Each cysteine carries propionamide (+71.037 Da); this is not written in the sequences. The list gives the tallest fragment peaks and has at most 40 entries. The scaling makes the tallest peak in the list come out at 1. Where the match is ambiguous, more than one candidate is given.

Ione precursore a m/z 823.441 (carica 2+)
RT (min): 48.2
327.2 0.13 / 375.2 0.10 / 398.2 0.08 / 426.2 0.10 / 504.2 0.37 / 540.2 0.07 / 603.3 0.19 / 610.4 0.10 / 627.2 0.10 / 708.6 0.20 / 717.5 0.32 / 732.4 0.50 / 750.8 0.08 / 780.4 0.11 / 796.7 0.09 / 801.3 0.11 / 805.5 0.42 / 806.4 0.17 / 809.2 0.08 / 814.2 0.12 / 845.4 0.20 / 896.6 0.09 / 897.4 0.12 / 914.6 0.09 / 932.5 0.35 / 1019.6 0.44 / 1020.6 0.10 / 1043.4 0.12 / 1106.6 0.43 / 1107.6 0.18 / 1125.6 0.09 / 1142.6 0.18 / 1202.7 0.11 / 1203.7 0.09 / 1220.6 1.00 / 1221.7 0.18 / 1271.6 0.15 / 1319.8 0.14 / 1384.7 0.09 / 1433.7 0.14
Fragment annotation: y3 at 375.2, y4 at 504.2, y5 at 603.3, y6 at 732.4, y7 at 845.4, y8 at 932.5, y9 at 1019.6, y10 at 1106.6, y11 at 1220.6, y12 at 1319.8, y13 at 1433.7, y13++ at 717.5, b3 at 327.2, b4 at 426.2, b5 at 540.2, b6 at 627.2, b8 at 801.3, b9 at 914.6, b10 at 1043.4, b11 at 1142.6, b12 at 1271.6, b13 at 1384.7, b6-NH3 at 610.4, b9-NH3 at 897.4, b11-NH3 at 1125.6, a4 at 398.2, precursor-H2O++ at 814.2, y9 iso1 at 1020.6, y10 iso1 at 1107.6, y11 iso1 at 1221.7
First choice: VINVNSSSIEVEISR
P(correct): 99%
Modified residues: none | Calculated monoisotopic mass: 1644.8683 Da | Explained intensity: 81% | Cleavages seen: 12 of 14 | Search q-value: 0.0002 | Measured neutral mass: 1644.867 Da | Order taken from the database: V1-I2, S14-R15

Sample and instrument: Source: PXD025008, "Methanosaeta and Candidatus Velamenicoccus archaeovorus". Experimental condition: run type: fraction series; organism: Methanosaeta and Candidatus Velamenicoccus archaeovorus (enrichment culture); material: cells; medium: methanogenic medium with limonene as carbon source; extract: 10 000 S pellet (10kS cells); fraction: gel slice 02. Cleavage enzyme: trypsin. These are CID spectra acquired on LTQ Orbitrap Velos. The fragment scans are low resolution (about ±0.5 m/z).